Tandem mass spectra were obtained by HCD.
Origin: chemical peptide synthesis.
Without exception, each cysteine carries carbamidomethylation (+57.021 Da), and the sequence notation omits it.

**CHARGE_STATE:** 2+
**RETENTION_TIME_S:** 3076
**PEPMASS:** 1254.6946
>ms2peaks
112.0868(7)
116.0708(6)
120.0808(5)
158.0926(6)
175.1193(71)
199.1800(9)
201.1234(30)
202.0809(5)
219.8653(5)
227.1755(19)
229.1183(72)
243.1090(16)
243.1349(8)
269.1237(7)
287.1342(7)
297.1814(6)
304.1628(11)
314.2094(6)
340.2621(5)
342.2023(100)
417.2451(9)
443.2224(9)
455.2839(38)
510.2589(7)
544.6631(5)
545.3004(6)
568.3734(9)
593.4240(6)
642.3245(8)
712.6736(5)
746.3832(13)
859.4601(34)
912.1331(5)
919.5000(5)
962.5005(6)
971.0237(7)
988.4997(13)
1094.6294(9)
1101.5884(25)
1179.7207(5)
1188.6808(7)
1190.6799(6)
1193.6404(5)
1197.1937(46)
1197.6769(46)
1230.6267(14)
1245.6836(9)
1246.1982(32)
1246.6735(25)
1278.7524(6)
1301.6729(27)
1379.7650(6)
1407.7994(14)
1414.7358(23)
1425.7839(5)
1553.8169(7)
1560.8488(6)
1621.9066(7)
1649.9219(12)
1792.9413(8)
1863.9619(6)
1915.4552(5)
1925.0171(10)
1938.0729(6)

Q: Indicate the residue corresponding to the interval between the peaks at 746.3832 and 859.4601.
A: It works out to 113.0769, which fits leucine or isoleucine (L/I) (residue mass 113.0841).

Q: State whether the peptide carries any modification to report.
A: The answer is no.

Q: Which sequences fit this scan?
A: DLILLNQQRLAEIELSNQLER
How sure: 0.99

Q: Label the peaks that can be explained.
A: Imm-R-NH3 at 112.0868, y1-NH3 at 158.0926, y1 at 175.1193, internal LI-CO at 199.1800, a2 at 201.1234, internal SN at 202.0809, internal LI at 227.1755, b2 at 229.1183, internal NQ at 243.1090, internal EI at 243.1349, y2-NH3 at 287.1342, y2 at 304.1628, a3 at 314.2094, internal LIL at 340.2621, b3 at 342.2023, y3 at 417.2451, internal LSNQ at 443.2224, b4 at 455.2839, y4 at 545.3004, b5 at 568.3734, y5-NH3 at 642.3245, y6 at 746.3832, y7 at 859.4601, y16-NH3++ at 962.5005, y16++ at 971.0237, y8 at 988.4997, b9 at 1094.6294, y9 at 1101.5884, y20-NH3++ at 1188.6808, b10-NH3 at 1190.6799, y20++ at 1197.1937, y10 at 1230.6267, p-H2O++ at 1245.6836, p-NH3++ at 1246.1982, b11 at 1278.7524, y11 at 1301.6729, b12 at 1407.7994, y12 at 1414.7358, y13-NH3 at 1553.8169, b14 at 1649.9219

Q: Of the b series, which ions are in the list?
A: b2, b3, b4, b5, b9, b11, b12 and b14.

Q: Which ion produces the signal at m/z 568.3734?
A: The signal at m/z 568.3734 corresponds to b5, namely the first 5 residues (DLILL), charge 1+.